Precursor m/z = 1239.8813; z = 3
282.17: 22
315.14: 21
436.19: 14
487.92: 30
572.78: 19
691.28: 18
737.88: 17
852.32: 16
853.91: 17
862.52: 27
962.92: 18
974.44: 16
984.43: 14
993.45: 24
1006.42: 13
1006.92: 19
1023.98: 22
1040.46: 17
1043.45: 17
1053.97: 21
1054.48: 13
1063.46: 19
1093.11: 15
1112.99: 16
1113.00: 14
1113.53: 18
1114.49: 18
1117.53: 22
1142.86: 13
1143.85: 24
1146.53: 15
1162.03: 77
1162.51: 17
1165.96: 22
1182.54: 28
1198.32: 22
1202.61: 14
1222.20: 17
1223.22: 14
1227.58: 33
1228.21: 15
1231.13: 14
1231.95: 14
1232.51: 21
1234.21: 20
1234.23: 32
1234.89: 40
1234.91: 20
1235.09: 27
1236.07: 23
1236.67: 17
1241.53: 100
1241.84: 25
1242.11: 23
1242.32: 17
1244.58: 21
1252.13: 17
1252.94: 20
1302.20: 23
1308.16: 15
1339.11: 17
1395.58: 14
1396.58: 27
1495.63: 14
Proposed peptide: MYFLTAHHC[Carbamidomethyl]GM[Oxidation]GTASTAASIVVYW[Trp->Kynurenin]NYQNSTC[Carbamidomethyl]R
How sure: long shot
Not ruled out: M[Oxidation]YFLTAHHC[Carbamidomethyl]GMGTASTAASIVVYW[Trp->Kynurenin]NYQNSTC[Carbamidomethyl]R (long shot)
Fragment matches, taking the likeliest candidate: 853.91 [y13 2+], 962.92 [b18 2+], 1006.42 [b19 2+], 1006.92 [b19 2+ M+1], 1053.97 [b20-H2O 2+], 1162.03 [b22 2+], 1232.51 [y9], 1234.21 [parent-NH3 3+], 1395.58 [y10]

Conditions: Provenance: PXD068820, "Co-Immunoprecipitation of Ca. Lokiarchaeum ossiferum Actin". The sample originates from Candidatus Lokiarchaeum ossiferum. The sample: material: formaldehyde-crosslinked cell lysate; treatment: anti-Lokiactin antibody pull-down; extract: immunoprecipitation, on-bead digest. Digestion: trypsin. The measurements were made on timsTOF HT.